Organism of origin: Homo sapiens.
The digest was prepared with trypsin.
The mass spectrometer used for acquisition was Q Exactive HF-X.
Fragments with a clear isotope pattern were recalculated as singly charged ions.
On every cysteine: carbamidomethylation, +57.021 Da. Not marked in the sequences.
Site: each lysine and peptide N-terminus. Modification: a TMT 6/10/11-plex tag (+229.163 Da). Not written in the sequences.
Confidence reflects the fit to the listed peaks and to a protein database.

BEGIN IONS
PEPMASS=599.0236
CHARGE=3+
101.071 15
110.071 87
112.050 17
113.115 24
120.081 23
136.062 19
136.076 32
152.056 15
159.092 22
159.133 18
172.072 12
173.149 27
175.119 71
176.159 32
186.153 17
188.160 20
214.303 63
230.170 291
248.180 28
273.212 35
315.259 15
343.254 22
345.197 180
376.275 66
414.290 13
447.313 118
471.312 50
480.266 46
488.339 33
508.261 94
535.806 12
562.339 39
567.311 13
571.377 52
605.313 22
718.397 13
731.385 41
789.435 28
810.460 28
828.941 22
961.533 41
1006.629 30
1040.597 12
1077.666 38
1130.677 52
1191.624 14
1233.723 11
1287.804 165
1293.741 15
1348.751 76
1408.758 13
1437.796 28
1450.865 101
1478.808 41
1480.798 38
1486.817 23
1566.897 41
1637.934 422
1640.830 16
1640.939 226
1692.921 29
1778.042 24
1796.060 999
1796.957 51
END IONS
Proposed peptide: DYPLASKDAK (99%)
Mods: only the fixed ones
Precursor error: -0.3 ppm
Bond coverage: 8 of 9
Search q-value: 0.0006
Organism: Homo sapiens
Precursor neutral mass: 1794.049 Da
Labelled peaks: imm(Y) (136.076), whole tag (230.170), b1 (345.197), y1 (376.275), y2 (447.313), a2 (480.266), b2 (508.261), y3 (562.339), b3 (605.313), b4 (718.397), b5 (789.435), y5 (1006.629), y6 (1077.666), b7 (1233.723), y8 (1287.804), b8 (1348.751), y9 (1450.865)